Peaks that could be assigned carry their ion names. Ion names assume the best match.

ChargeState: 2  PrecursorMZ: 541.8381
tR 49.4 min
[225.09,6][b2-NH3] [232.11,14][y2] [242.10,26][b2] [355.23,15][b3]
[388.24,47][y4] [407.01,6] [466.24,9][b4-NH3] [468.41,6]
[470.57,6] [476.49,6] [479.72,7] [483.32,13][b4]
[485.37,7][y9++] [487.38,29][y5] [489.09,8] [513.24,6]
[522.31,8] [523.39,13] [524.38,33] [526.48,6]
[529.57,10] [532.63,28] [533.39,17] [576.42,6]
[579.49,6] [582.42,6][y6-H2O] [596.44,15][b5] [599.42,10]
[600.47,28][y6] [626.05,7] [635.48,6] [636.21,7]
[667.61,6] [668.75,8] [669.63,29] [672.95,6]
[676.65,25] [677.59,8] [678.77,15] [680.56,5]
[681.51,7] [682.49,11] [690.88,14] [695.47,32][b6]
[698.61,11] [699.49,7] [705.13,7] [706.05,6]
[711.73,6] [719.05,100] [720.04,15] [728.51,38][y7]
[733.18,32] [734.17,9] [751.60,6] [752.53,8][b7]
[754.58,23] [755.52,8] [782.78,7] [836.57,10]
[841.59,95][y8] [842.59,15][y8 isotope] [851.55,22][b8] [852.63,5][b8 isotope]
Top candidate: LQLQLVGVGR
Estimated probability: 99%
Modified residues: none | Formula: C48H87N15O13 | Precursor error: +0.8 ppm | Matched intensity: 42% | Bonds covered: 8 of 9 | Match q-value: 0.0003 | Neutral mass: 1081.662 Da

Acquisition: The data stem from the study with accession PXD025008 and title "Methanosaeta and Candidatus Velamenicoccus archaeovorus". Proteolysis was carried out with trypsin. Spectra were recorded on LTQ Orbitrap Velos using CID fragmentation. Fragment tolerance: 0.5 m/z.